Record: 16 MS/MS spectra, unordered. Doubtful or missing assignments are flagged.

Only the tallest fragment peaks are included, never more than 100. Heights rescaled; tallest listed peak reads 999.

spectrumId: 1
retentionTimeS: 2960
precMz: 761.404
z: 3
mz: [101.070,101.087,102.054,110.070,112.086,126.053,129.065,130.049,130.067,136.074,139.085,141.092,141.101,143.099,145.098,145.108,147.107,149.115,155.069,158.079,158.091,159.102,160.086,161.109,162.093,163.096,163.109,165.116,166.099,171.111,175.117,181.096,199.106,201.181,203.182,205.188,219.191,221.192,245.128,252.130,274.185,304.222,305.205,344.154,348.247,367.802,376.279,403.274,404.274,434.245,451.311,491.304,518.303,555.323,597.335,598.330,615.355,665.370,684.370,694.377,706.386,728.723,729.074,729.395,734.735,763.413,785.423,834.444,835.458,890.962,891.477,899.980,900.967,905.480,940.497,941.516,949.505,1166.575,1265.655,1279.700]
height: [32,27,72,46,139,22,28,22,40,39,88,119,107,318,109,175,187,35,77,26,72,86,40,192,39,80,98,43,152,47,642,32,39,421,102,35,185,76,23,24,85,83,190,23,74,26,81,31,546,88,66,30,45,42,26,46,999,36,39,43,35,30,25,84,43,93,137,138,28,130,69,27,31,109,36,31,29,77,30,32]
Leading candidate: [iTRAQ8plex]-VSGGTGAAPTAGRLS[Phospho]PPFVR
Est. probability: 90%
Ion assignments: imm R-NH3 112.086, y1-NH3 158.091, y1 175.117, y2 274.185, a1 376.279, b1 404.274, b2 491.304, y4 518.303, y5-NH3 598.330, y5 615.355, y6-H3PO4 684.370, b13(2+) 694.377, b6 763.413, b15-H3PO4(2+) 785.423, y19-H3PO4(2+) 890.962

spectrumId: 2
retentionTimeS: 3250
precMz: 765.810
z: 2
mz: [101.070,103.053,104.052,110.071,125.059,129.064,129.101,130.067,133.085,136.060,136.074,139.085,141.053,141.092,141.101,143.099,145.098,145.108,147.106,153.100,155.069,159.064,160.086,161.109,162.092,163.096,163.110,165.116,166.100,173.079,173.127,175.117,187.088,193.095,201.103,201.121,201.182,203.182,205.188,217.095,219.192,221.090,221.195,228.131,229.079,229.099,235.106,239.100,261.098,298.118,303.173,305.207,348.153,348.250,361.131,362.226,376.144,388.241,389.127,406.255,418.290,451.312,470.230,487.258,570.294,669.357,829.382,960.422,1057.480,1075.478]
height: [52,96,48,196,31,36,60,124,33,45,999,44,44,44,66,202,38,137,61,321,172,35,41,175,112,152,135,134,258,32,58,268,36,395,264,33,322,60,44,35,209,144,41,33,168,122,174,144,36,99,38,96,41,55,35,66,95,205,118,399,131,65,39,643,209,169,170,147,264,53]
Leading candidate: [Acetyl]-ADFPMC[Carbamidomethyl]VT[Phospho]PSQR
Est. probability: 99%
Ion assignments: imm Q 101.070, imm M 104.052, y1 175.117, b2 229.079, y2 303.173, a3 348.153, b3 376.144, internal PMC[Carbamidomethyl] 389.127, y4-NH3 470.230, y4 487.258, y5-H3PO4 570.294, y6-H3PO4 669.357, y7-H3PO4 829.382, y8-H3PO4 960.422, y9-H3PO4 1057.480

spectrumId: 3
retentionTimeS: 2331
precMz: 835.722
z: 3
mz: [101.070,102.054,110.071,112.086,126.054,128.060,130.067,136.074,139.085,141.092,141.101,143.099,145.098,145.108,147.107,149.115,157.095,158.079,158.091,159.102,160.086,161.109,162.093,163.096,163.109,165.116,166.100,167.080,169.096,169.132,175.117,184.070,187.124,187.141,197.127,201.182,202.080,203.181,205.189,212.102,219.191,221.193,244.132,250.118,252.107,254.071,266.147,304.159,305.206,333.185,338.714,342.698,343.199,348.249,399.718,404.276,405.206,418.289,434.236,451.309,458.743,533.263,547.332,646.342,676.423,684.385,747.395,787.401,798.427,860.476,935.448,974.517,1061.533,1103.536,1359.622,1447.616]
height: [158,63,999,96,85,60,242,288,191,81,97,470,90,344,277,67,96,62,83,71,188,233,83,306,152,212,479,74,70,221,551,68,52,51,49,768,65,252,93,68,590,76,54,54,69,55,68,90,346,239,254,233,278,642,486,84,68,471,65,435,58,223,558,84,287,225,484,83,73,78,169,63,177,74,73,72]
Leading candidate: [iTRAQ8plex]-LEHNY[Phospho]SNSDSNITLQTER
Est. probability: 45%
Could also be: [iTRAQ8plex]-LEHNYSNS[Phospho]DSNITLQTER - 30%; [iTRAQ8plex]-LEHNYS[Phospho]NSDSNITLQTER - 15%
Ion assignments, taking the likeliest candidate: imm Q 101.070, imm E 102.054, imm H 110.071, imm R-NH3 112.086, imm Y 136.074, y1-NH3 158.091, y1 175.117, y2 304.159, b3(2+) 342.698, b4(2+) 399.718, y3 405.206, b1 418.289, y4 533.263, b2 547.332, y5 646.342, b3 684.385, y6 747.395, b4 798.427, y7 860.476, y8 974.517, y9 1061.533, y12-H2O 1359.622

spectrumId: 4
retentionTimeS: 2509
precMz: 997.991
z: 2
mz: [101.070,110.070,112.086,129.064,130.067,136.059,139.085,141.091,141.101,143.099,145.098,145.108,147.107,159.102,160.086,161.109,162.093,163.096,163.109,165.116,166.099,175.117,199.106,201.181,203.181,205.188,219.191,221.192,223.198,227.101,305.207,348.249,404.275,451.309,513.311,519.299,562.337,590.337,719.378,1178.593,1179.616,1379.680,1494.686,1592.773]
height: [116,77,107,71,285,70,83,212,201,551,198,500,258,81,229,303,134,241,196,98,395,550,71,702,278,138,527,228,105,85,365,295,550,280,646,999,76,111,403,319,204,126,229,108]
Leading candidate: [iTRAQ8plex]-VDAEPEAEVAS[Phospho]PLQR
Est. probability: 90%
Ion assignments: imm Q 101.070, imm R-NH3 112.086, y1 175.117, tag ion 305.207, b1 404.275, y4 513.311, b2 519.299, a3 562.337, b3 590.337, b4 719.378, y11-H3PO4 1178.593

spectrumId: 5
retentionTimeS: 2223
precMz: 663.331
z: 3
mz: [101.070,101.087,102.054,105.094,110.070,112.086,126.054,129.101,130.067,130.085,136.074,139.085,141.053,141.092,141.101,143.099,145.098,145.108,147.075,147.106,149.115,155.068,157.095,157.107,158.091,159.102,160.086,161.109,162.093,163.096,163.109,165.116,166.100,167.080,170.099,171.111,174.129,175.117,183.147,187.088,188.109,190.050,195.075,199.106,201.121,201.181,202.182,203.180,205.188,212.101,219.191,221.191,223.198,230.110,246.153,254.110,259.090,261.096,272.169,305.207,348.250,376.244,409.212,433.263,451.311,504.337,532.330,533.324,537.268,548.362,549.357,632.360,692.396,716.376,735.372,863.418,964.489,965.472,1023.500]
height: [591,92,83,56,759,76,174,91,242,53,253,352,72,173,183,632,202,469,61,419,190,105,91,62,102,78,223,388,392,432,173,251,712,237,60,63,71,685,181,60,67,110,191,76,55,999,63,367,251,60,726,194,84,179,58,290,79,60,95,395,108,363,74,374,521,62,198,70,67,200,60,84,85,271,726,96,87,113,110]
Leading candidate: [iTRAQ8plex]-AGVDS[Phospho]PITQPTQYAR
Est. probability: 95%
Ion assignments: imm Q 101.070, imm R-NH3 112.086, imm Y 136.074, y1-H2O 157.107, y1-NH3 158.091, y1 175.117, y2 246.153, tag ion 305.207, a1 348.250, b1 376.244, y3 409.212, b2 433.263, a3 504.337, b3 532.330, y4 537.268, b5-H3PO4 716.376, y6 735.372, y7 863.418, y8 964.489

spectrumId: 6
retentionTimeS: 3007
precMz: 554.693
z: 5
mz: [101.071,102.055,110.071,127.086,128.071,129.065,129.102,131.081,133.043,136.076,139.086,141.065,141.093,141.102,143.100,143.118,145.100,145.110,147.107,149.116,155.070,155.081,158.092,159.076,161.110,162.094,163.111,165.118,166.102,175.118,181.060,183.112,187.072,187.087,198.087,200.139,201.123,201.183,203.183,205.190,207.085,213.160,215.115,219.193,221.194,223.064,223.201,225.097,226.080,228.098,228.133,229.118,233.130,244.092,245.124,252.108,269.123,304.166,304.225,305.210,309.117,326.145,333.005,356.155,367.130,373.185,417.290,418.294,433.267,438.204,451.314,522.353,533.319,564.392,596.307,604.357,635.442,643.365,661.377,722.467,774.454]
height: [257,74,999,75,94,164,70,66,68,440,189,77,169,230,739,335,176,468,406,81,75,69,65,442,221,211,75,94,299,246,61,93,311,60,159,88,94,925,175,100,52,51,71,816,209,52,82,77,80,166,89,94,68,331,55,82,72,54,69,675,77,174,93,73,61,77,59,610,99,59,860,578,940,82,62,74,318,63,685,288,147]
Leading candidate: [iTRAQ8plex]-IDAGLS[Phospho]ASQQNLVDNHSIAK[iTRAQ8plex]
Est. probability: 60%
Could also be: [iTRAQ8plex]-IDAGLSAS[Phospho]QQNLVDNHSIAK[iTRAQ8plex] - 25%
Ion assignments, taking the likeliest candidate: imm Q 101.071, imm H 110.071, internal DAG 244.092, tag ion 305.210, internal DNH 367.130, b1 418.294, y1 451.314, y2 522.353, b2 533.319, b3 604.357, y3 635.442, b4-H2O 643.365, b4 661.377, y4 722.467, b5 774.454

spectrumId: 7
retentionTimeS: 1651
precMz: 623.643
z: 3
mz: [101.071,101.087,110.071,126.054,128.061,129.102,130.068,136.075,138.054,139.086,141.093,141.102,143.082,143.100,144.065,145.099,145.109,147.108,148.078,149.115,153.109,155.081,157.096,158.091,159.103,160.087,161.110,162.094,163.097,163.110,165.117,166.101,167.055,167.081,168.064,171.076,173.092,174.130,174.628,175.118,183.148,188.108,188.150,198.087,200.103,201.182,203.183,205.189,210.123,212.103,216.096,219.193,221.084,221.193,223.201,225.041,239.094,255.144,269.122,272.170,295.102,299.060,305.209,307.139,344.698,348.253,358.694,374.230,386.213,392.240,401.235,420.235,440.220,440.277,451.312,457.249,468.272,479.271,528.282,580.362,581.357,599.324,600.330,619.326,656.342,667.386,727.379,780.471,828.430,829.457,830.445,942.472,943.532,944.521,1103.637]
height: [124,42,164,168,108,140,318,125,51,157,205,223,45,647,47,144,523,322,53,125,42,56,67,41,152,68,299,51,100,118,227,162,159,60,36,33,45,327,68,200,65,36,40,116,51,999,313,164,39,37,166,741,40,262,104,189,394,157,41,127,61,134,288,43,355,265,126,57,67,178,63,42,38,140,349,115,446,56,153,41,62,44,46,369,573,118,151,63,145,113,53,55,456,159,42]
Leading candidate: [iTRAQ8plex]-SSAS[Phospho]PLNTAGAAAGGPR
Est. probability: 98%
Ion assignments: y1-NH3 158.091, y1 175.118, y2-NH3 255.144, y2 272.170, tag ion 305.209, y4 386.213, b1 392.240, y5-NH3 440.220, y5 457.249, b2 479.271, y6 528.282, y7 599.324, b4-H3PO4 619.326, y8 656.342, y9 727.379, y10 828.430, b6-H3PO4 829.457, y11 942.472

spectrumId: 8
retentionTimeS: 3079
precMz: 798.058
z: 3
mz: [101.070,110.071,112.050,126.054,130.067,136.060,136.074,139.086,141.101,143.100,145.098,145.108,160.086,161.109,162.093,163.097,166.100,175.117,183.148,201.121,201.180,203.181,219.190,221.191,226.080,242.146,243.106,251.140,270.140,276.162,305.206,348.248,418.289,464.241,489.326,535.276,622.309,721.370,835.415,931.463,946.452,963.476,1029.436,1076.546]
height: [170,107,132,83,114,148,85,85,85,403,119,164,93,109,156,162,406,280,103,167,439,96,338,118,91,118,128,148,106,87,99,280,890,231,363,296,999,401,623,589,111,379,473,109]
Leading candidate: [iTRAQ8plex]-LAGS[Phospho]SNDLSSLQNVSASTTR
Est. probability: 60%
Could also be: [iTRAQ8plex]-LAGSS[Phospho]NDLSSLQNVSASTTR - 35%
Ion assignments, taking the likeliest candidate: imm Q 101.070, y1 175.117, internal LS 201.121, internal LQ 242.146, internal QN 243.106, y2 276.162, tag ion 305.206, b1 418.289, y4 464.241, b2 489.326, y5 535.276, y6 622.309, y7 721.370, y8 835.415, b7-H3PO4 931.463, y9-NH3 946.452, y9 963.476, b7 1029.436, y10 1076.546

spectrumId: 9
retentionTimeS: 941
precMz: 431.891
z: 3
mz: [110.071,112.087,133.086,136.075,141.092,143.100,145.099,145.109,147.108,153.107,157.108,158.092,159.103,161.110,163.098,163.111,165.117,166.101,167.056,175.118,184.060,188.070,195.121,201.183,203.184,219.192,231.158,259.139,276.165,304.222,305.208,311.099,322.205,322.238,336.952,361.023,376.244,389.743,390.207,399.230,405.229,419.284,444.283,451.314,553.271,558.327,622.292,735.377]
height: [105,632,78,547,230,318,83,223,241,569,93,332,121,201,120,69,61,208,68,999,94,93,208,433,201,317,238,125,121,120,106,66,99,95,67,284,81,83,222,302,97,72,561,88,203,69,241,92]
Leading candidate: [iTRAQ8plex]-RLS[Phospho]YNTR
Est. probability: 99%
Ion assignments: imm R-NH3 112.087, imm Y 136.075, y1-H2O 157.108, y1-NH3 158.092, y1 175.118, b1(2+) 231.158, y2-NH3 259.139, y2 276.165, y3 390.207, prec-H3PO4(3+) 399.230, y4 553.271, y5-H3PO4 622.292, y6-H3PO4 735.377

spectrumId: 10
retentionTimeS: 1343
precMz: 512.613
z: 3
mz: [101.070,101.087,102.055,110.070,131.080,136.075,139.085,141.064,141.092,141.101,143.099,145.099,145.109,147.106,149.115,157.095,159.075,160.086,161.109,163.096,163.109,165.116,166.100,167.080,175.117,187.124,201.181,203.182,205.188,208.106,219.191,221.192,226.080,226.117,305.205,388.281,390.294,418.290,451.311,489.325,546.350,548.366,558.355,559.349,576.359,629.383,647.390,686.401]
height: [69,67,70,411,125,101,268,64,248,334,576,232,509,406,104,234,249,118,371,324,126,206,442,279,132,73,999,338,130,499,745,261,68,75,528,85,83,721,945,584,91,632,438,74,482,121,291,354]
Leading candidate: [iTRAQ8plex]-LASASSS[Phospho]PK[iTRAQ8plex]
Est. probability: 55%
Could also be: [iTRAQ8plex]-LASASS[Phospho]SPK[iTRAQ8plex] - 25%; [iTRAQ8plex]-LASAS[Phospho]SSPK[iTRAQ8plex] - 20%
Ion assignments, taking the likeliest candidate: tag ion 305.205, a1 390.294, b1 418.290, y1 451.311, b2 489.325, y2 548.366, b3-H2O 558.355, b3 576.359, b4-H2O 629.383, b4 647.390

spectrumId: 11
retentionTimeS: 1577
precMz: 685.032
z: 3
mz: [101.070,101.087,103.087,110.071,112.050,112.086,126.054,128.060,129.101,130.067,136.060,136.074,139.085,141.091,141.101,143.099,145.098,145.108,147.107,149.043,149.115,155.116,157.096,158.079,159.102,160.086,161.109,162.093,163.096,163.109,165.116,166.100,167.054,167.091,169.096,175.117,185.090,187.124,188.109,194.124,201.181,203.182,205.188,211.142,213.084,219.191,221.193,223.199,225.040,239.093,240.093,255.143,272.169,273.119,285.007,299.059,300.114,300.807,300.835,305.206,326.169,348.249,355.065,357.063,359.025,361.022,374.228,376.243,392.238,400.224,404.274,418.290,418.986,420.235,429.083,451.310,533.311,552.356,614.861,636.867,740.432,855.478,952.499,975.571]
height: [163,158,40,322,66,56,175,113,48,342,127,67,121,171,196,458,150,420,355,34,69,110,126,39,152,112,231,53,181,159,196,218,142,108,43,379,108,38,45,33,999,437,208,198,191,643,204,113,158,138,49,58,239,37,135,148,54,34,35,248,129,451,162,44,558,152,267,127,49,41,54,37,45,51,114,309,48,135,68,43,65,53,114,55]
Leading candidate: [iTRAQ8plex]-SRSVSS[Phospho]LPDSTTK[iTRAQ8plex]
Est. probability: 50%
Could also be: [iTRAQ8plex]-SRSVS[Phospho]SLPDSTTK[iTRAQ8plex] - 35%
Ion assignments, taking the likeliest candidate: imm R-NH3 112.086, tag ion 305.206, b1 392.238, y1 451.310, y2 552.356, y4 740.432, y6 952.499

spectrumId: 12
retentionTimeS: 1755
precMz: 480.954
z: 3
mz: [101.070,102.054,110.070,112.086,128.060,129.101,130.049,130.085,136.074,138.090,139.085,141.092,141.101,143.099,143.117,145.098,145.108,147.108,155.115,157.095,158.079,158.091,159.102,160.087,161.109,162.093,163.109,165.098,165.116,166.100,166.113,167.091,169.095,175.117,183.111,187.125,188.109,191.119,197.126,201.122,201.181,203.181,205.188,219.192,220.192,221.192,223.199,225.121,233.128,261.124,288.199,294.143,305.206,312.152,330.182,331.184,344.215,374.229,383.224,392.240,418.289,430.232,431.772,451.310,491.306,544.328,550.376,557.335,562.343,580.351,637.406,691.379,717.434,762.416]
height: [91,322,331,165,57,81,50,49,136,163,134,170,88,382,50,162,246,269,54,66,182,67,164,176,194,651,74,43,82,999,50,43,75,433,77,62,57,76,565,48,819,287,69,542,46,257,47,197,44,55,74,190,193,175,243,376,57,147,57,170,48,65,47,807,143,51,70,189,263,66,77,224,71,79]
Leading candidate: [iTRAQ8plex]-SVAEAVEK[iTRAQ8plex]
Est. probability: 90%
Ion assignments: imm E 102.054, tag ion 305.206, b1 392.240, y1 451.310, b2 491.306, b3-H2O 544.328, b3 562.343, y2 580.351, b4 691.379, b5 762.416

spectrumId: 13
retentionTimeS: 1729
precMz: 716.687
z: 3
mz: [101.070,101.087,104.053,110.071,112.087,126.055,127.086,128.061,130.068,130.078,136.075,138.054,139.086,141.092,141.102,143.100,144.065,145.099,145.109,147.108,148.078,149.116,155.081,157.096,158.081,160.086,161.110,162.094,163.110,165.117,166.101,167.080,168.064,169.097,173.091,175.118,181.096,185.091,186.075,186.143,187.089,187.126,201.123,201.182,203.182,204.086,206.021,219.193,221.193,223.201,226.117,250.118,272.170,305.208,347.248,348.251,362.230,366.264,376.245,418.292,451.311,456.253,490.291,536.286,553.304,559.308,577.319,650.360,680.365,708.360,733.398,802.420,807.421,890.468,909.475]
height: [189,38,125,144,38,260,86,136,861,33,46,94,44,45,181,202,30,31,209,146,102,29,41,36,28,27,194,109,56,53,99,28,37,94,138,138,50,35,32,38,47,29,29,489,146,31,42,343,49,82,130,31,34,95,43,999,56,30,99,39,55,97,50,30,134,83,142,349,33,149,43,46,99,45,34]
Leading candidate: [iTRAQ8plex]-GQSMVTPAGPST[Phospho]PPPPSR
Est. probability: 70%
Could also be: [iTRAQ8plex]-GQSMVT[Phospho]PAGPSTPPPPSR - 25%
Ion assignments, taking the likeliest candidate: imm Q 101.070, imm M 104.053, imm R-NH3 112.087, y1 175.118, tag ion 305.208, b1 362.230, y4 456.253, b2 490.291, y5-NH3 536.286, y5 553.304, b3-H2O 559.308, b3 577.319, y6 650.360, a4 680.365, b4 708.360, y7-H3PO4 733.398, b5 807.421, b6-H2O 890.468

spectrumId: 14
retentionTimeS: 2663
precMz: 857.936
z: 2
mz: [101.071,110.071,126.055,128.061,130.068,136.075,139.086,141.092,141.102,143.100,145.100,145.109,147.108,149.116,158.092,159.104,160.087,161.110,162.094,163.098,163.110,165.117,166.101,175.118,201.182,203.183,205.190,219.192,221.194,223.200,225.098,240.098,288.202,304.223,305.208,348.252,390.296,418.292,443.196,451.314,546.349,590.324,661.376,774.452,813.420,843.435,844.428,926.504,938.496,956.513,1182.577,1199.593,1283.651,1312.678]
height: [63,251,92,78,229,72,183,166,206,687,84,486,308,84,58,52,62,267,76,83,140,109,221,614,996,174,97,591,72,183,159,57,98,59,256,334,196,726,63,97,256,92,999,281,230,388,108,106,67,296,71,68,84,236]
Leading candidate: [iTRAQ8plex]-LQDIPSS[Phospho]STNIR
Est. probability: 50%
Could also be: [iTRAQ8plex]-LQDIPS[Phospho]SSTNIR - 35%; [iTRAQ8plex]-LQDIPSSS[Phospho]TNIR - 5%
Ion assignments, taking the likeliest candidate: imm Q 101.071, y1-NH3 158.092, y1 175.118, y2 288.202, tag ion 305.208, a1 390.296, b1 418.292, b2 546.349, y5 590.324, b3 661.376, b4 774.452, y8-H3PO4 843.435, y9-H3PO4 956.513, y11-H3PO4 1199.593

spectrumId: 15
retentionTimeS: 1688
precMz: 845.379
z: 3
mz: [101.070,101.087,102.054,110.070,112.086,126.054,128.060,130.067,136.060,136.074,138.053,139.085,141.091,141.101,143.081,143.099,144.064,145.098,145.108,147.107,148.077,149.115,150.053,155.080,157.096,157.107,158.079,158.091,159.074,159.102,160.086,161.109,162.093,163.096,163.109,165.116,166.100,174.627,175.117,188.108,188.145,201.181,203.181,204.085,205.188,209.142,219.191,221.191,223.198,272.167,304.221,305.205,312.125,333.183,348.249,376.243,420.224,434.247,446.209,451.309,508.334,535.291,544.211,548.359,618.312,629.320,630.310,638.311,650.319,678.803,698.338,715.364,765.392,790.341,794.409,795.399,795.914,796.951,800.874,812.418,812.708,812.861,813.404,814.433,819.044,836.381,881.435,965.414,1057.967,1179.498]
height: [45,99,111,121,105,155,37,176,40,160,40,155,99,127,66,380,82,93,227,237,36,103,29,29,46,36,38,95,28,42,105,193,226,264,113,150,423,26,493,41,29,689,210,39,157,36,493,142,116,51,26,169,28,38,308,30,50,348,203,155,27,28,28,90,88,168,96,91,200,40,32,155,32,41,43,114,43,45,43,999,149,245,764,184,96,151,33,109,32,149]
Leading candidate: [iTRAQ8plex]-ETDADEVDGRYS[Phospho]PPPTSSAR
Est. probability: 99%
Ion assignments: imm E 102.054, imm R-NH3 112.086, imm Y 136.074, y1-H2O 157.107, y1-NH3 158.091, y1 175.117, y3 333.183, b1 434.247, b2 535.291, y6 618.312, y12-H3PO4(2+) 629.320, b3 650.319, y7-NH3 698.338, y7 715.364, y8-H2O 794.409, y8-NH3 795.399, y15-H3PO4(2+) 800.874, y8 812.418, prec-H3PO4(3+) 812.708, b12-H3PO4(2+) 812.861, b5 836.381, y9-H3PO4 881.435, b6 965.414, b16(2+) 1057.967, b8 1179.498

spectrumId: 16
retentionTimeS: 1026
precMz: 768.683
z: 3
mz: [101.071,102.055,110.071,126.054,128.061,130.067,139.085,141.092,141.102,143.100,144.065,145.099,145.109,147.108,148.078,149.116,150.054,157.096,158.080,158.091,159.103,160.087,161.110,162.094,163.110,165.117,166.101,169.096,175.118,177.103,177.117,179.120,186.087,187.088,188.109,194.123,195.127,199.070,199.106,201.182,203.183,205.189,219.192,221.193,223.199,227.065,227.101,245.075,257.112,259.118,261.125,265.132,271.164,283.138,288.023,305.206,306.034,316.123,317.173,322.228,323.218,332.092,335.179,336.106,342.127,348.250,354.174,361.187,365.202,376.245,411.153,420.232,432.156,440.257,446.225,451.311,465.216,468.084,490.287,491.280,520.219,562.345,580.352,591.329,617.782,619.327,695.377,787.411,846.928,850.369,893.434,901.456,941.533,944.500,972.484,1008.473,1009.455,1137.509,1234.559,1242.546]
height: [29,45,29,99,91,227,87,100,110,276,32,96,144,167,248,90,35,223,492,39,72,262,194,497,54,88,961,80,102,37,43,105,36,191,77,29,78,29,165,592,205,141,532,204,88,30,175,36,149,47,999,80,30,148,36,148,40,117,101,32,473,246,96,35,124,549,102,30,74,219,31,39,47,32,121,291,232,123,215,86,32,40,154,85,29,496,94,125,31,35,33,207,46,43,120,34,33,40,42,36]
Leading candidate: [iTRAQ8plex]-ANEPANAPEDS[Phospho]EDEK[iTRAQ8plex]
Est. probability: 99%
Ion assignments: imm E 102.055, tag ion 305.206, a1 348.250, b1 376.245, y1 451.311, b2 490.287, y2-H2O 562.345, y2 580.352, a3 591.329, y8-H3PO4(2+) 617.782, b3 619.327, y3 695.377, b5 787.411, y5-H3PO4 893.434, b6 901.456, a7 944.500, b7 972.484, y6-H3PO4 1008.473, y7-H3PO4 1137.509, y8-H3PO4 1234.559

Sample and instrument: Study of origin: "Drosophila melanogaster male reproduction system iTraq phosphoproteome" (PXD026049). Sample from Drosophila melanogaster. The study asks how Wolbachia (wMel) infection changes the phosphoproteome of the male reproductive system of Drosophila melanogaster, in relation to spermatogenesis. Male reproductive systems from Wolbachia-infected flies and uninfected (Wolbachia-free) flies were compared in three biological replicates each using iTRAQ labelling and phosphopeptide enrichment. Sample details: material: male reproductive system (testis, accessory gland, ejaculatory duct, ejaculatory bulb); extract: TiO2 phosphopeptide enrichment; mixed conditions: Wolbachia wMel-infected and uninfected males, 3 replicates each. enzyme=trypsin. MS instrument: Q Exactive HF | fragmentation: HCD.